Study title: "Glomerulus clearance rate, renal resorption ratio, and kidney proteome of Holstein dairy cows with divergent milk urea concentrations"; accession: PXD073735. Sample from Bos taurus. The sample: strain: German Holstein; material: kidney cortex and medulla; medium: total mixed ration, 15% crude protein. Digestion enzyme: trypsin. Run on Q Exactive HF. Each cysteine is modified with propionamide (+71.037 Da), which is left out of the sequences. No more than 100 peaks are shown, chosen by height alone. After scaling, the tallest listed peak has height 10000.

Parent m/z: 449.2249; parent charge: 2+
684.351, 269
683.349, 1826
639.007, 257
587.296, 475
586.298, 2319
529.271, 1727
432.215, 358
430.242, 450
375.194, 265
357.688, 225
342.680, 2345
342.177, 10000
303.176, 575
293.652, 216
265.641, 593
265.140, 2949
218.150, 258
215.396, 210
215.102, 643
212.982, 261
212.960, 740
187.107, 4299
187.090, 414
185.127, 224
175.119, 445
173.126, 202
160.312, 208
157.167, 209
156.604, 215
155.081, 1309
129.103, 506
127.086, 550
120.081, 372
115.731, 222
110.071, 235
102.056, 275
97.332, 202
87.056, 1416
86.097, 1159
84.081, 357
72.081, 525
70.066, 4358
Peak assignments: 175.119 y1 | 303.176 y3 | 432.215 y4 | 529.271 y5 | 265.140 y5 2+ | 586.298 y6 | 293.652 y6 2+ | 683.349 y7 | 342.177 y7 2+ | 215.102 b2 | 187.107 a2 | 127.086 int PG-CO | 155.081 int PG | 70.066 P immonium | 72.081 V immonium | 102.056 E immonium | 265.641 y5 2+ isotope | 342.680 y7 2+ isotope | 587.296 y6 isotope | 684.351 y7 isotope
Best candidate: DVPGPEAGR (confident)
Monoisotopic mass: 896.4352 Da | Error: +0.1 ppm | Cleavages seen: 6 of 8 | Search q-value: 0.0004 | Protein: Mitochondrial fission process protein 1 (MTFP1, A0ABI0P6W8) | Protein positions: 91-99 | Species: Bos taurus